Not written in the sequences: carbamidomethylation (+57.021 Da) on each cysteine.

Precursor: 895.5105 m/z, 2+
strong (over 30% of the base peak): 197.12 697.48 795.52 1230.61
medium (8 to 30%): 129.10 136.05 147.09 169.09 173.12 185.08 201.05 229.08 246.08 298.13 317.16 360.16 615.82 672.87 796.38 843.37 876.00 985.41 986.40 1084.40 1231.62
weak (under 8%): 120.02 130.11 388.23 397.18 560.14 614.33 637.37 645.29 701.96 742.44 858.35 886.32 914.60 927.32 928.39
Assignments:
- y_1 +K, 147.09
- y_2 +V, 246.08
- y_3 +A, 317.16
- y_4 +A, 388.23
- y_6 +LI, 614.33
- y_8 +ED, 858.35
- y_11 +PFK, 1230.61
- y_11(2+), 615.82
- y_12(2+) +Y, 697.48
- y_14(2+) +PV, 795.52
- b_2 +SL, 201.05
- b_3 +P, 298.13
- b_4 +V, 397.18
- b_5 +Y, 560.14
- b_11(2+), 645.29
- b_12(2+) +I, 701.96
- y_1-18, 129.10
- y_2-17, 229.08
- b_8-18, 914.60
- a_2, 173.12
- prec-18(2+), 886.32
- imm(F), 120.02
- imm(Y), 136.05
- y_11 M+1, 1231.62
Interpretation: SLPVYPFKEDLIAAVK
Estimated probability: 99%
Modified residues: none | Molecular formula: C86H136N18O23 | Calculated mass: 1789.0026 Da | Backbone bonds with an ion: 11 of 15 | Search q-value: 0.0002 | Source protein: RNA helicase (l(2)37Cb, Q9VIZ3) | Location: 251-266 | Species: Drosophila melanogaster

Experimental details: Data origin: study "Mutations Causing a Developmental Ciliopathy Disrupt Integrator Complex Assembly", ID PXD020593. Organisms in this study: Drosophila melanogaster and Homo sapiens. The sample: strain: S2. The digesting enzyme was trypsin. For these measurements the instrument was Orbitrap Fusion. Fragment m/z values are accurate only to about 0.5.